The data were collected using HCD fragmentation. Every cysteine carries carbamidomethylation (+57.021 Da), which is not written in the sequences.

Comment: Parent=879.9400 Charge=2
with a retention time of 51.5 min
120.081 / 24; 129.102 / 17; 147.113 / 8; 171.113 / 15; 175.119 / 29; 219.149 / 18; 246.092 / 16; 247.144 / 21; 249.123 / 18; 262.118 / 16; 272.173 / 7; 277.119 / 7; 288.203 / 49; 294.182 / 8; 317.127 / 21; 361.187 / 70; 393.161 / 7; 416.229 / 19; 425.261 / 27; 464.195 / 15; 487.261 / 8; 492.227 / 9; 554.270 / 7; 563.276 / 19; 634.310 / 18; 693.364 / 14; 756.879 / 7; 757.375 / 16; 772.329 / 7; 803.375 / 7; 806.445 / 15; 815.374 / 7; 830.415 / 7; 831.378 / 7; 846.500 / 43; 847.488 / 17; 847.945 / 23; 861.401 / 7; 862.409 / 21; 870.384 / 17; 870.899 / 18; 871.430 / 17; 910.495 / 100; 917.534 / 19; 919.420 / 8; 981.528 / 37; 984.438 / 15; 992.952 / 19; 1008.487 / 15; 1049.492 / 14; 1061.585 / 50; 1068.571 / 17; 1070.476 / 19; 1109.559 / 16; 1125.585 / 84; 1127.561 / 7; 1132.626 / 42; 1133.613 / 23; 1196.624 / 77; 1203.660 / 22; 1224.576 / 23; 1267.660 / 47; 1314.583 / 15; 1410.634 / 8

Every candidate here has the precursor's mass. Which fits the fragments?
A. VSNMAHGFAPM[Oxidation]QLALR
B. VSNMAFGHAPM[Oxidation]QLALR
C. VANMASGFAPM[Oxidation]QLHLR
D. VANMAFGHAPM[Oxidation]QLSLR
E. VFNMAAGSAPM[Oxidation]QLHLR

E.

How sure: very strong, 99%
Ion assignments: [(175.119, "y1"), (288.203, "y2"), (425.261, "y3"), (910.495, "y7"), (981.528, "y8"), (1068.571, "y9"), (1125.585, "y10"), (1196.624, "y11"), (1267.660, "y12"), (756.879, "y14(2+)"), (830.415, "y15(2+)"), (247.144, "b2"), (361.187, "b3"), (492.227, "b4"), (634.310, "b6"), (846.500, "y7-64"), (917.534, "y8-64"), (1061.585, "y10-64"), (1132.626, "y11-64"), (1203.660, "y12-64"), (831.378, "b9-18"), (219.149, "a2"), (847.945, "p-64(2+)"), (871.430, "p-17(2+)"), (246.092, "int(NM)"), (262.118, "int(FN)"), (317.127, "int(NMA)"), (393.161, "int(FNM)"), (464.195, "int(FNMA)"), (120.081, "immonium F")]